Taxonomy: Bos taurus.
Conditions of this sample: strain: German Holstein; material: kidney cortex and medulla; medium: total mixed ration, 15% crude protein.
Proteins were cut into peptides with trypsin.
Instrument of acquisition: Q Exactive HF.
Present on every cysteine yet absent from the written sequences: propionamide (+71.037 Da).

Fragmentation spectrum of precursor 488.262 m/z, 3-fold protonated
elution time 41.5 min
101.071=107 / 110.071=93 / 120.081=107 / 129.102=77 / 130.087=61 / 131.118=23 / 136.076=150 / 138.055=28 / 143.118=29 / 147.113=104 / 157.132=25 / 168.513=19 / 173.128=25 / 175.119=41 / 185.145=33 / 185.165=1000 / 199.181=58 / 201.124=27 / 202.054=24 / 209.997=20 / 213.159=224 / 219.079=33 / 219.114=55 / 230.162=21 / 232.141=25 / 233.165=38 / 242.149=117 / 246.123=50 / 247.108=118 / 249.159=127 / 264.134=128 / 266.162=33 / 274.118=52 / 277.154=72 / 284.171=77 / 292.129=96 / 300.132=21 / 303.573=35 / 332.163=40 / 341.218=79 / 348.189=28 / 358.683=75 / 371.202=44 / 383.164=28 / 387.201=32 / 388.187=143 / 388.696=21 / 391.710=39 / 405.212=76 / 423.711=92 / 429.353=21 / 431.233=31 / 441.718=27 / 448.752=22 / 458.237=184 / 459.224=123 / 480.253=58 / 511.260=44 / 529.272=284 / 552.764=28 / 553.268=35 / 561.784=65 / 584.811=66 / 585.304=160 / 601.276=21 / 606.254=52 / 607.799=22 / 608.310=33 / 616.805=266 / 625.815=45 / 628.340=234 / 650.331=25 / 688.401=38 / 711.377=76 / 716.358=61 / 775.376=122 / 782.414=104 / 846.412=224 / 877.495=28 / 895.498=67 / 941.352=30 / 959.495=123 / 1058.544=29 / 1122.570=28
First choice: VIQYLAM(ox)VASSHK
Match probability: 99%
Modifications: oxidation on M7 | Elemental formula: C65H107N17O19S | Neutral mass: 1461.764 Da
Annotated peaks: 185.165 is a2; 529.272 is y5; 616.805 is y11-H2O 2+; 628.340 is y6; 846.412 is y8; 213.159 is b2; 458.237 is y4; 136.076 is Y immonium; 388.187 is y7 2+; 264.134 is internal QY-CO; 249.159 is internal YL-CO; 959.495 is y9; 775.376 is y7; 242.149 is internal IQ; 101.071 is Q immonium; 782.414 is y8-CH4SO; 147.113 is y1; 292.129 is internal QY; 110.071 is H immonium; 423.711 is y8 2+; 341.218 is b3; 284.171 is y2; 129.102 is y1-H2O; 711.377 is y7-CH4SO; 405.212 is internal IQY; 277.154 is internal YL; 895.498 is y9-CH4SO; 561.784 is y10 2+; 130.087 is y1-NH3; 480.253 is y9 2+; 625.815 is y11 2+; 371.202 is y3; 511.260 is y5-H2O; 332.163 is internal LAM(ox); 391.710 is y8-CH4SO 2+; 688.401 is b6; 553.268 is y10-NH3 2+; 219.079 is internal AM(ox); 266.162 is y2-H2O; 431.233 is internal LAM(ox)V; 1122.570 is y10; 348.189 is internal YLA; 383.164 is internal ASSH; 650.331 is b12-NH3 2+